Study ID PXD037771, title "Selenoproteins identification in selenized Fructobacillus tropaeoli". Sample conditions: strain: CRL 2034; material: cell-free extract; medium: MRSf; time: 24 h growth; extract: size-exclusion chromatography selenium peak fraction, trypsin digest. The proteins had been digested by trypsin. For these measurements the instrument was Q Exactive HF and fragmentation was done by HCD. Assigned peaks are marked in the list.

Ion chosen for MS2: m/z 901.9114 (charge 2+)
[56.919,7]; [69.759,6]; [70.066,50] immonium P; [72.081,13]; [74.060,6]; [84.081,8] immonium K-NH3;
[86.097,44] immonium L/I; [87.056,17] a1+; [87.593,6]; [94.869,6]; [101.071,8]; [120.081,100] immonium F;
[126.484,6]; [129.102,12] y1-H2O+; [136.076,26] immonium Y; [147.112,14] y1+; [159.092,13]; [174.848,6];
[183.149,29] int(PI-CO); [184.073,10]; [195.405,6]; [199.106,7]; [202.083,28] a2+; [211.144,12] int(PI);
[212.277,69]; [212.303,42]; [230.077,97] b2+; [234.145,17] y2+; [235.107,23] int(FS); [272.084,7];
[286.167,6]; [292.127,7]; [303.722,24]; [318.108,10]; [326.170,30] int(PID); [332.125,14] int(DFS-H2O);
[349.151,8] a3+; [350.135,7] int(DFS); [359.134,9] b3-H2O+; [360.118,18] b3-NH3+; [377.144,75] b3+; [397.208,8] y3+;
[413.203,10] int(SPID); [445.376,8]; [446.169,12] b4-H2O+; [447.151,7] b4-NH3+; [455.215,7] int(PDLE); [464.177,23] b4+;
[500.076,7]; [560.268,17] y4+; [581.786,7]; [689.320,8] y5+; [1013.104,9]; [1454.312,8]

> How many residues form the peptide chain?
It contains 15 residues.

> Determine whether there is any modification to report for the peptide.
Nope.

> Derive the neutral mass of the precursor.
1801.808 Da, calculated as (m/z − 1.00728) × 2.

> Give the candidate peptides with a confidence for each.
NDFSPIDPDLEYYSK, very high

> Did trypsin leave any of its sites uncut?
Missed cleavages: none.

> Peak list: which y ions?
y1, y2, y3, y4 and y5.

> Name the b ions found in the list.
b2, b3 and b4.

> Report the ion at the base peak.
The peak at m/z 120.081 belongs to immonium F, i.e. the immonium ion of phenylalanine.